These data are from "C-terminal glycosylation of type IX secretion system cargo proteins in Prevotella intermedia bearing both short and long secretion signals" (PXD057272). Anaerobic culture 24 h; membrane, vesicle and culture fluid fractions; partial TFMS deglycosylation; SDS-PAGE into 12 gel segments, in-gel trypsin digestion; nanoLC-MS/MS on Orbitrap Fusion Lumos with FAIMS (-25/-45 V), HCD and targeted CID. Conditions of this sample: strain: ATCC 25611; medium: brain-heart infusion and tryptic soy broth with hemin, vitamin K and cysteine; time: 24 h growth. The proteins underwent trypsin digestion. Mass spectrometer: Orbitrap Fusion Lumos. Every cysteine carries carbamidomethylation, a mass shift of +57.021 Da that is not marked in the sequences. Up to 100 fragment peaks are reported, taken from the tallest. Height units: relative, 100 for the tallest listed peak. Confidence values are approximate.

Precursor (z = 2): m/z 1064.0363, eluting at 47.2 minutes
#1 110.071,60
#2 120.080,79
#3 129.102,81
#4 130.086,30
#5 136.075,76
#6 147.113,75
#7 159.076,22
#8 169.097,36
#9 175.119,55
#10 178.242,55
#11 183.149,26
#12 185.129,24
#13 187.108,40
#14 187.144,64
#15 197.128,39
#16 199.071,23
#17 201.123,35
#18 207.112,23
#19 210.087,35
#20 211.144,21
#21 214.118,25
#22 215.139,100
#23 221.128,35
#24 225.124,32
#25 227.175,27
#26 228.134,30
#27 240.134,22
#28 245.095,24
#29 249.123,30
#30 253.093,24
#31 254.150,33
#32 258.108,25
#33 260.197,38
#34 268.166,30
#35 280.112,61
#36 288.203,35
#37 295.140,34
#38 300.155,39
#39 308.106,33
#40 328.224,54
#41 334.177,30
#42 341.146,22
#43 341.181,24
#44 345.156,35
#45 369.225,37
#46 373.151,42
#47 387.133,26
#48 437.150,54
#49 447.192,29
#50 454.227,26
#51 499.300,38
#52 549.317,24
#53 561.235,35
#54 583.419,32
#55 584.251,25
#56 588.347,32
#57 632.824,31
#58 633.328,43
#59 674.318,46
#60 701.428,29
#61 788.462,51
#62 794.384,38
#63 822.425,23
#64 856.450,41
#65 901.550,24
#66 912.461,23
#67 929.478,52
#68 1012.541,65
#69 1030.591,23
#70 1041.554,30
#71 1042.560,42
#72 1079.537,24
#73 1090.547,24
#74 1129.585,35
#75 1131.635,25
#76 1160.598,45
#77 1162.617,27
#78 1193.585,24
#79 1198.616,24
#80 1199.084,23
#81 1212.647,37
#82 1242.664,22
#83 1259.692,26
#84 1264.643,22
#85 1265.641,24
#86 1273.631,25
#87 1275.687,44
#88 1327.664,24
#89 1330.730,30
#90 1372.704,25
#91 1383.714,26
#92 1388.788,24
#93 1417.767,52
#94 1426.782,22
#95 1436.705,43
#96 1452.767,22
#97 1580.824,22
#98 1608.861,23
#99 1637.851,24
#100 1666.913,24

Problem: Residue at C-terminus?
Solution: Residue: arginine (R).

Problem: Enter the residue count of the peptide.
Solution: Peptide length = 20 residues.

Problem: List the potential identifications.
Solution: SVSSEGYSAQTELSITVNVR
Estimated confidence: 99%
Other candidates: none

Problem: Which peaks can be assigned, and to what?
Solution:
- 136.075: immonium Y
- 169.097: b2-H2O
- 175.119: y1
- 187.108: b2
- 588.347: y5
- 701.428: y6
- 788.462: y7
- 901.550: y8
- 1030.591: y9
- 1131.635: y10
- 1242.664: y11-NH3
- 1259.692: y11
- 1330.730: y12
- 1417.767: y13
- 1580.824: y14
- 1637.851: y15

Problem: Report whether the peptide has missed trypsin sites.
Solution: None were missed.

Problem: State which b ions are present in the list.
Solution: b2.

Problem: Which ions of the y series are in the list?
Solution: y1, y5, y6, y7, y8, y9, y10, y11, y12, y13, y14 and y15.

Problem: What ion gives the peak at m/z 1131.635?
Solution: m/z 1131.635 is due to y10, that is, the last 10 residues (TELSITVNVR), charge 1+.